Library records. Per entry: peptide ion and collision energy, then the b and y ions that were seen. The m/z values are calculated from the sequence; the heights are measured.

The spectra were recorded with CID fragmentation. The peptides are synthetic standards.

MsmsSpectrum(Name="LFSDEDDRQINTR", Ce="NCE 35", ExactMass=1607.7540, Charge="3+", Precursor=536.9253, peaks=[
    (261.160, 8, "b2"),
    (390.210, 1, "y3"),
    (394.230, 2, "y6^2"),
    (451.744, 9, "y7^2"),
    (509.257, 2, "y8^2"),
    (573.779, 4, "y9^2"),
    (631.352, 5, "y5"),
    (674.808, 100, "y11^2"),
    (707.288, 1, "b6"),
    (748.342, 11, "y12^2")
])

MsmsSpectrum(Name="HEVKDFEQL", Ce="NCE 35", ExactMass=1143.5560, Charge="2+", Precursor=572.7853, peaks=[
    (260.160, 14, "y2"),
    (267.109, 48, "b2"),
    (305.153, 2, "b5^2"),
    (366.177, 20, "b3"),
    (378.687, 5, "b6^2"),
    (389.203, 3, "y3"),
    (390.200, 1, "y6^2"),
    (439.735, 1, "y7^2"),
    (443.209, 23, "b7^2"),
    (494.272, 13, "b4"),
    (507.238, 100, "b8^2"),
    (536.271, 10, "y4"),
    (609.299, 13, "b5"),
    (651.298, 2, "y5"),
    (756.367, 16, "b6"),
    (779.393, 22, "y6"),
    (878.462, 87, "y7"),
    (885.410, 60, "b7"),
    (1007.504, 40, "y8"),
    (1013.469, 2, "b8")
])

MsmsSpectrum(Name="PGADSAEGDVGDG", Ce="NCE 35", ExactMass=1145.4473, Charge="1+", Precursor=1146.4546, peaks=[
    (341.146, 9, "b4"),
    (428.178, 2, "b5"),
    (499.215, 3, "b6"),
    (628.257, 21, "b7"),
    (648.247, 3, "y7"),
    (685.279, 12, "b8"),
    (719.284, 3, "y8"),
    (800.306, 97, "b9"),
    (806.316, 11, "y9"),
    (899.374, 48, "b10"),
    (921.343, 1, "y10"),
    (956.396, 8, "b11"),
    (992.380, 2, "y11"),
    (1049.402, 1, "y12"),
    (1071.422, 100, "b12")
])

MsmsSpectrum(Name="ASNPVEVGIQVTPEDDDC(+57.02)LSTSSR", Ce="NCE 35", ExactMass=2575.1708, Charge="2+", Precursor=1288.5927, peaks=[
    (450.231, 1, "y4"),
    (537.263, 6, "y5"),
    (598.283, 5, "b6"),
    (650.347, 1, "y6"),
    (697.352, 9, "b7"),
    (741.804, 1, "y13^2"),
    (754.373, 5, "b8"),
    (810.377, 6, "y7"),
    (867.457, 12, "b9"),
    (925.404, 6, "y8"),
    (989.955, 1, "y18^2"),
    (995.516, 9, "b10"),
    (1040.431, 7, "y9"),
    (1054.476, 3, "y19^2"),
    (1094.584, 26, "b11"),
    (1152.537, 23, "y21^2"),
    (1155.458, 10, "y10"),
    (1195.632, 29, "b12"),
    (1209.558, 8, "y22^2"),
    (1253.074, 5, "y23^2"),
    (1381.554, 100, "y12"),
    (1421.727, 1, "b14"),
    (1482.601, 66, "y13"),
    (1536.754, 2, "b15"),
    (1581.670, 24, "y14"),
    (1651.781, 2, "b16"),
    (1709.728, 22, "y15"),
    (1766.808, 2, "b17"),
    (1822.812, 3, "y16"),
    (1879.834, 34, "y17"),
    (1978.902, 9, "y18")
])

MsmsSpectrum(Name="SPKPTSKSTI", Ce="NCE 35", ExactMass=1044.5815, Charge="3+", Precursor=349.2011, peaks=[
    (132.102, 15, "y1"),
    (157.097, 5, "b3^2"),
    (185.092, 5, "b2"),
    (233.150, 7, "y2"),
    (256.147, 15, "b5^2"),
    (268.158, 5, "y5^2"),
    (299.663, 10, "b6^2"),
    (313.187, 7, "b3"),
    (320.182, 27, "y3"),
    (363.711, 2, "b7^2"),
    (431.256, 22, "y8^2"),
    (448.277, 51, "y4"),
    (457.751, 100, "b9^2"),
    (479.782, 41, "y9^2"),
    (511.287, 5, "b5"),
    (535.309, 24, "y5"),
    (733.409, 5, "y7")
])

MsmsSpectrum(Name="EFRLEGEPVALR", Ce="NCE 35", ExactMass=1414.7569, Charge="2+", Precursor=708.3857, peaks=[
    (342.706, 1, "y6^2"),
    (359.240, 1, "y3"),
    (433.219, 3, "b3"),
    (479.735, 1, "b8^2"),
    (529.269, 1, "b9^2"),
    (546.303, 3, "b4"),
    (555.361, 28, "y5"),
    (564.788, 2, "b10^2"),
    (570.330, 9, "y10^2"),
    (643.864, 100, "y11^2"),
    (675.346, 8, "b5"),
    (684.404, 2, "y6"),
    (732.367, 4, "b6"),
    (741.425, 18, "y7"),
    (861.410, 18, "b7"),
    (870.468, 7, "y8"),
    (983.552, 12, "y9"),
    (1057.531, 3, "b9"),
    (1128.568, 5, "b10"),
    (1241.652, 6, "b11")
])

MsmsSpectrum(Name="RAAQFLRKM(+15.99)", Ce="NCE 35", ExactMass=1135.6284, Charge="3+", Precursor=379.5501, peaks=[
    (166.053, 22, "y1"),
    (214.124, 6, "b4^2"),
    (282.170, 11, "y4^2"),
    (294.148, 6, "y2"),
    (299.183, 22, "b3"),
    (344.200, 11, "b6^2"),
    (355.705, 17, "y5^2"),
    (422.251, 28, "b7^2"),
    (427.241, 56, "b4"),
    (450.249, 22, "y3"),
    (455.252, 6, "y7^2"),
    (486.299, 100, "b8^2"),
    (490.771, 6, "y8^2"),
    (563.333, 28, "y4"),
    (574.310, 22, "b5"),
    (710.402, 11, "y5")
])

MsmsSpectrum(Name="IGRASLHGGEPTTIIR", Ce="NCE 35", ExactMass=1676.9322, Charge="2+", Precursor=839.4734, peaks=[
    (327.214, 8, "b3"),
    (396.727, 1, "b8^2"),
    (398.251, 4, "b4"),
    (401.287, 5, "y3"),
    (425.238, 7, "b9^2"),
    (472.264, 1, "y9^2"),
    (485.283, 4, "b5"),
    (489.759, 8, "b10^2"),
    (502.335, 4, "y4"),
    (538.286, 2, "b11^2"),
    (540.793, 5, "y10^2"),
    (588.810, 3, "b12^2"),
    (597.336, 1, "y11^2"),
    (598.367, 10, "b6"),
    (639.333, 8, "b13^2"),
    (640.852, 2, "y12^2"),
    (676.370, 5, "y13^2"),
    (695.875, 10, "b14^2"),
    (700.435, 97, "y6"),
    (735.426, 17, "b7"),
    (752.418, 9, "b15^2"),
    (754.421, 10, "y14^2"),
    (782.931, 9, "y15^2"),
    (792.448, 7, "b8"),
    (849.469, 6, "b9"),
    (886.499, 10, "y8"),
    (943.521, 50, "y9"),
    (978.512, 100, "b10"),
    (1075.564, 3, "b11"),
    (1080.580, 32, "y10"),
    (1176.612, 2, "b12"),
    (1193.664, 6, "y11"),
    (1277.660, 1, "b13"),
    (1280.696, 7, "y12"),
    (1351.733, 17, "y13"),
    (1390.744, 7, "b14"),
    (1503.828, 28, "b15")
])

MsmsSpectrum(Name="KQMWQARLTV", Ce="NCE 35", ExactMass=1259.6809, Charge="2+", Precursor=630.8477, peaks=[
    (219.134, 3, "y2"),
    (257.161, 6, "b2"),
    (332.218, 1, "y3"),
    (388.201, 8, "b3"),
    (437.251, 1, "y7^2"),
    (465.242, 12, "b7^2"),
    (488.319, 21, "y4"),
    (502.771, 1, "y8^2"),
    (521.784, 24, "b8^2"),
    (559.356, 32, "y5"),
    (566.800, 9, "y9^2"),
    (572.308, 64, "b9^2"),
    (574.281, 13, "b4"),
    (687.415, 37, "y6"),
    (702.339, 5, "b5"),
    (773.376, 7, "b6"),
    (873.494, 60, "y7"),
    (929.477, 6, "b7"),
    (1004.535, 100, "y8"),
    (1042.562, 4, "b8"),
    (1132.593, 71, "y9"),
    (1143.609, 4, "b9")
])